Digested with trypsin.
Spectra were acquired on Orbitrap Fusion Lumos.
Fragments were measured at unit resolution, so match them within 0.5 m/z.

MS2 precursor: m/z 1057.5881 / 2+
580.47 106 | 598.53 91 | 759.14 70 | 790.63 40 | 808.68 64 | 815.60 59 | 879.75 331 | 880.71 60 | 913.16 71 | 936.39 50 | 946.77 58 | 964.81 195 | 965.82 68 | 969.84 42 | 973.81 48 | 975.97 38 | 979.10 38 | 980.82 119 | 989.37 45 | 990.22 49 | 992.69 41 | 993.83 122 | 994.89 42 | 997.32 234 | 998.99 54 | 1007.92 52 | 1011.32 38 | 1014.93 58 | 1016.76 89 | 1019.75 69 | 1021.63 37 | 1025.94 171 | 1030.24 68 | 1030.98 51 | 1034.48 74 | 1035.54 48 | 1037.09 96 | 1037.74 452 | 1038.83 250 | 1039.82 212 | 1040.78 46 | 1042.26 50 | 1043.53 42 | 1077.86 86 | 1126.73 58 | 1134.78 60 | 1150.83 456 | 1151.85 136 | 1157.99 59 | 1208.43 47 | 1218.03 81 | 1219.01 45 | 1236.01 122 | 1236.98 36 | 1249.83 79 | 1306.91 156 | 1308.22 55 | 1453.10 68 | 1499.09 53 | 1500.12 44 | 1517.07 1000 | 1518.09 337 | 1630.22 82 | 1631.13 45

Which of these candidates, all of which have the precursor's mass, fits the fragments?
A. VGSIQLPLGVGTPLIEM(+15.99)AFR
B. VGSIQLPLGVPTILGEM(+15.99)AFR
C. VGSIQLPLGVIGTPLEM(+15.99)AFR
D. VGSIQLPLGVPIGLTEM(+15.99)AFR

The answer is C.

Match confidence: confident
Matched peaks:
* 879.75 = y7
* 980.82 = y8
* 1037.74 = y9
* 1150.83 = y10
* 1249.83 = y11
* 1306.91 = y12
* 1517.07 = y14
* 759.14 = y14(2+)
* 1630.22 = y15
* 936.39 = y17(2+)
* 598.53 = b6
* 808.68 = b8
* 964.81 = b10
* 1077.86 = b11
* 1134.78 = b12
* 1236.01 = b13
* 1019.75 = y9-H2O
* 1499.09 = y14-H2O
* 580.47 = b6-H2O
* 790.63 = b8-H2O
* 946.77 = b10-H2O
* 1218.03 = b13-H2O
* 880.71 = y7+i
* 965.82 = b10+i
* 1038.83 = y9+i
* 1151.85 = y10+i
* 1236.98 = b13+i
* 1500.12 = y14-H2O+i
* 1518.09 = y14+i
* 1631.13 = y15+i